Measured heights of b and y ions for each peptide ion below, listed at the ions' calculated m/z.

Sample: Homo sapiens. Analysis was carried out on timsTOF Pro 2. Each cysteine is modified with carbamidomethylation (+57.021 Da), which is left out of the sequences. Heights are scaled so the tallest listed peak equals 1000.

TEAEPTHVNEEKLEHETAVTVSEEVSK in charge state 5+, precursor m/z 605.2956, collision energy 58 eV
231.098 569 <b2>
234.145 1000 <y2>
302.135 460 <b3>
333.213 339 <y3>
431.177 362 <b4>
462.256 604 <y4>
528.230 126 <b5>
591.298 190 <y5>
619.270 218 <b11++>
678.330 833 <y6>
766.337 172 <b7>
772.876 368 <y14++>
777.399 368 <y7>
829.418 287 <y15++>
865.405 385 <b8>
872.910 471 <b15++>
878.447 195 <y8>
979.448 230 <b9>
1023.474 351 <b18++>
1108.491 190 <b10>

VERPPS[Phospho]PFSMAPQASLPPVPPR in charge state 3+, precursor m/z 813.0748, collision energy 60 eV
272.172 669 <y2>
283.176 684 <y5++>
331.703 556 <y6++>
369.224 436 <y3>
385.219 564 <b3>
468.293 662 <y4>
482.272 564 <b4>
531.309 459 <y10++>
539.242 579 <b9++>
565.346 978 <y5>
579.835 586 <y11++>
604.762 624 <b10++>
640.281 586 <b11++>
662.398 1000 <y6>
752.836 571 <b13++>
775.482 353 <y7>
788.355 834 <b14++>
831.871 542 <b15++>
862.515 631 <y8>
933.552 662 <y9>
1061.610 195 <y10>
1083.526 421 <b20++>
1158.663 496 <y11>
1208.517 150 <b10>
1229.700 180 <y12>
1279.554 83 <b11>
1360.741 428 <y13>
1447.773 278 <y14>
1775.819 331 <b16>

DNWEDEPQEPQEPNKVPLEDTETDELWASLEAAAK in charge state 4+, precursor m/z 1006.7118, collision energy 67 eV
218.150 263 <y2>
230.077 469 <b2>
289.187 338 <y3>
360.224 423 <y4>
416.156 371 <b3>
489.267 333 <y5>
545.199 249 <b4>
594.817 169 <y11++>
602.351 268 <y6>
660.226 291 <b5>
689.383 1000 <y7>
760.420 366 <y8>
789.269 366 <b6>
946.499 427 <y9>
968.421 343 <b16++>
1014.380 235 <b8>
1016.948 150 <b17++>
1045.002 310 <y19++>
1059.583 202 <y10>
1143.422 183 <b9>
1188.626 258 <y11>
1195.525 286 <b20++>
1303.653 42 <y12>
1310.570 258 <b22++>
1404.701 47 <y13>
1483.128 202 <b25++>
1497.576 174 <b12>
1711.745 258 <b29++>
1836.767 160 <b15>
1935.836 305 <b16>

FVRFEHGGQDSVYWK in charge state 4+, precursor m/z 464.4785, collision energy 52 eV
247.144 794 <b2>
333.192 773 <y2>
403.245 990 <b3>
408.711 516 <b6++>
437.222 917 <b7++>
465.733 897 <b8++>
496.255 711 <y3>
550.314 587 <b4>
595.324 412 <y4>
679.356 1000 <b5>
682.356 629 <y5>
816.415 361 <b6>
930.458 433 <b8>

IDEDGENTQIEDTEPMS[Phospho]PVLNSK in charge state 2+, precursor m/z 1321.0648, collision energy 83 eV
234.145 320 <y2>
348.188 884 <y3>
358.161 390 <b3>
461.272 680 <y4>
473.188 419 <b4>
530.209 360 <b5>
560.340 390 <y5>
657.393 1000 <y6>
659.252 262 <b6>
773.295 174 <b7>
824.391 483 <y7>
874.342 198 <b8>
1002.401 453 <b9>
1052.485 506 <y9>
1115.485 227 <b10>
1181.527 180 <y10>
1244.528 302 <b11>
1282.575 308 <y11>
1359.555 535 <b12>
1397.602 355 <y12>
1460.602 308 <b13>
1526.644 250 <y13>
1589.645 233 <b14>
1639.729 58 <y14>
1686.698 116 <b15>
1767.787 52 <y15>
1817.738 52 <b16>
1982.878 343 <y17>

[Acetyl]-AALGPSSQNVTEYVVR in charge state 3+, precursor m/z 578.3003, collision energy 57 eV
175.119 536 <y1>
185.092 602 <b2>
274.187 696 <y2>
298.176 515 <b3>
355.198 493 <b4>
373.256 145 <y3>
536.319 1000 <y4>
641.325 384 <y11++>
665.362 572 <y5>
718.362 609 <y13++>
766.409 906 <y6>
865.478 478 <y7>
979.521 65 <y8>
1107.579 348 <y9>
1194.611 297 <y10>
1281.643 254 <y11>

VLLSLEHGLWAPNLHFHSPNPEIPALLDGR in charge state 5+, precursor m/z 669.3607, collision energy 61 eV
213.160 181 <b2>
232.140 1000 <y2>
347.167 613 <y3>
371.216 910 <y7++>
396.734 439 <b7++>
413.276 490 <b4>
460.251 458 <y4>
492.280 303 <y9++>
573.336 484 <y5>
644.373 355 <y6>
741.425 813 <y7>
792.461 277 <b7>
840.965 484 <b15++>
849.483 439 <b8>
854.509 497 <y8>
914.499 400 <b16++>
962.567 355 <b9>
983.552 148 <y9>
1026.544 116 <b18++>
1080.605 264 <y10>
1219.683 258 <b11>
1515.791 355 <y14>
1827.990 65 <b16>

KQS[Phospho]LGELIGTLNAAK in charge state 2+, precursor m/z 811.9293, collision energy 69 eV
218.150 202 <y2>
257.161 932 <b2>
289.187 667 <y3>
403.230 416 <y4>
424.159 117 <b3>
516.314 499 <y5>
594.265 114 <b5>
617.362 399 <y6>
674.383 1000 <y7>
723.307 393 <b6>
787.467 567 <y8>
836.391 331 <b7>
900.551 390 <y9>
949.475 194 <b8>
1006.497 120 <b9>
1029.594 179 <y10>
1086.615 559 <y11>
1107.545 137 <b10>
1199.699 328 <y12>
1220.629 145 <b11>
1334.672 68 <b12>
1366.698 140 <y13>
1405.709 26 <b13>
1476.746 60 <b14>
1494.756 34 <y14>

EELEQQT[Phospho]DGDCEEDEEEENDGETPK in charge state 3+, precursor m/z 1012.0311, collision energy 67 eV
244.166 698 <y2>
259.092 691 <b2>
345.213 1000 <y3>
372.177 408 <b3>
474.256 202 <y4>
501.219 420 <b4>
531.277 691 <y5>
574.241 294 <y10++>
629.278 393 <b5>
646.304 492 <y6>
696.276 176 <y12++>
757.336 519 <b6>
760.347 691 <y7>
760.797 370 <y13++>
889.390 752 <y8>
905.334 397 <y15++>
938.350 210 <b7>
991.358 179 <y17++>
1018.432 469 <y9>
1053.377 107 <b8>
1110.399 156 <b9>
1147.475 214 <y10>
1203.408 137 <y20++>
1225.426 145 <b10>
1276.518 183 <y11>
1385.456 92 <b11>
1391.544 160 <y12>
1514.499 141 <b12>
1520.587 237 <y13>
1643.542 103 <b13>
1649.630 145 <y14>
1758.568 214 <b14>
1809.660 149 <y15>
1887.611 286 <b15>

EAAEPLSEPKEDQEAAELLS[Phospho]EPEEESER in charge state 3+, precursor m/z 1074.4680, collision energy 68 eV
272.124 1000 <b3>
304.162 465 <y2>
391.194 562 <y3>
401.167 412 <b4>
438.191 482 <y7++>
520.236 702 <y4>
591.288 491 <b11++>
611.304 456 <b6>
642.753 360 <y10++>
648.801 597 <b12++>
649.279 447 <y5>
698.336 518 <b7>
699.295 737 <y11++>
712.831 631 <b13++>
778.321 290 <y6>
799.335 509 <y13++>
812.870 658 <b15++>
827.378 421 <b8>
834.854 710 <y14++>
875.374 640 <y7>
912.910 281 <b17++>
1004.417 702 <y8>
1052.526 281 <b10>
1171.415 912 <y9>
1198.013 447 <y20++>
1262.534 430 <y21++>
1284.499 421 <y10>
1287.062 842 <b23++>
1296.595 105 <b12>
1306.050 491 <y22++>
1362.592 570 <y23++>
1397.583 202 <y11>
1411.119 763 <y24++>
1424.654 395 <b13>
1511.158 316 <y26++>
1526.626 324 <y12>
1597.663 351 <y13>
1824.813 438 <b17>
1937.897 79 <b18>

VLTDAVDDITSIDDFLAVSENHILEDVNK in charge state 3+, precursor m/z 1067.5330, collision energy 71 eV
213.160 794 <b2>
261.156 509 <y2>
359.193 1000 <y6++>
360.224 652 <y3>
429.234 571 <b4>
475.251 384 <y4>
500.271 866 <b5>
599.340 428 <b6>
604.294 482 <y5>
714.367 205 <b7>
717.378 447 <y6>
734.376 447 <y13++>
790.918 402 <y14++>
829.394 428 <b8>
830.462 706 <y7>
864.452 536 <y15++>
942.478 500 <b9>
967.521 80 <y8>
979.479 188 <y17++>
1036.021 527 <y18++>
1079.537 491 <y19++>
1081.564 411 <y9>
1130.061 794 <y20++>
1130.558 777 <b11>
1186.069 616 <b22++>
1186.603 500 <y21++>
1210.606 375 <y10>
1244.116 411 <y22++>
1297.638 89 <y11>
1301.630 589 <y23++>
1351.164 634 <y24++>
1386.682 544 <y25++>
1396.707 89 <y12>
1494.720 455 <y27++>
1580.828 384 <y14>
1620.764 170 <b15>
1727.896 170 <y15>
1957.950 241 <y17>

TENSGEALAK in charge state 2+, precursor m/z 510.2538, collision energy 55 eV
218.150 1000 <y2>
231.098 371 <b2>
331.234 212 <y3>
345.140 257 <b3>
402.271 592 <y4>
432.173 151 <b4>
531.314 151 <y5>
588.335 286 <y6>
675.367 425 <y7>
789.410 335 <y8>
918.453 184 <y9>

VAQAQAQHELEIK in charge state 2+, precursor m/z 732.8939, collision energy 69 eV
260.197 786 <y2>
299.171 759 <b3>
370.208 438 <b4>
498.267 107 <b5>
502.324 357 <y4>
569.304 518 <b6>
631.366 956 <y5>
697.363 80 <b7>
768.425 420 <y6>
896.484 303 <y7>
963.464 1000 <b9>
967.521 464 <y8>
1076.548 170 <b10>
1095.579 259 <y9>
1166.616 679 <y10>
1205.591 384 <b11>
1365.712 107 <y12>